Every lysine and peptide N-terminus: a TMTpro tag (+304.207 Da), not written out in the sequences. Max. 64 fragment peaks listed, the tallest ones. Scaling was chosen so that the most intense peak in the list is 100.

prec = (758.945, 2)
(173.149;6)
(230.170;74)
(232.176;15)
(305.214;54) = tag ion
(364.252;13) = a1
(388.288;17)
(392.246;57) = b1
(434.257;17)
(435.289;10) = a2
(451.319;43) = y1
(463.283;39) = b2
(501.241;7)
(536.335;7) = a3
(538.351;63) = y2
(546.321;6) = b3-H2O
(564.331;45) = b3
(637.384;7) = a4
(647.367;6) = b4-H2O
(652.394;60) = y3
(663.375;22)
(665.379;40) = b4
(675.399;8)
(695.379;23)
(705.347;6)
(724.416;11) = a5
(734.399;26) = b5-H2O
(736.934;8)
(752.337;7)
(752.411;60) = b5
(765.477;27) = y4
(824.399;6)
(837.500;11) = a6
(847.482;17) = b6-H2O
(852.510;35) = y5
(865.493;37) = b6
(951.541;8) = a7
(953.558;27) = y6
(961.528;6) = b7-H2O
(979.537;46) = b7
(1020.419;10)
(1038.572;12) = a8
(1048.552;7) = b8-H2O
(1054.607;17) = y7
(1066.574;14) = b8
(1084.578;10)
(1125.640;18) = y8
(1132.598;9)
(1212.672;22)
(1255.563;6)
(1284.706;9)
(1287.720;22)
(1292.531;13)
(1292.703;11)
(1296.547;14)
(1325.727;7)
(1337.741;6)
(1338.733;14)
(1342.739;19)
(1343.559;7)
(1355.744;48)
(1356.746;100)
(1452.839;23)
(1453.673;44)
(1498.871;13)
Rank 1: SATTSLNSK (confidence 0.99)
Modified residues: only the fixed ones
Formula: C52[13C]14H115N13[15N]4O22
Monoisotopic mass: 1515.8754 Da
Share of listed intensity explained: 57%
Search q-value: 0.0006
From protein: T-complex protein 1 subunit delta (Cct4, P80315)
Organism: Mus musculus
Specificity: one end was not made by the enzyme
Residues whose order the peaks leave open: none

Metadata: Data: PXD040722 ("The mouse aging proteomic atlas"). Organism: Mus musculus. Experimental condition: strain: C57BL/6J; genotype: wild type; mixed in run: ages 6, 15, 24 and 30 months. Enzyme: trypsin. Acquisition was done on Orbitrap Fusion Lumos.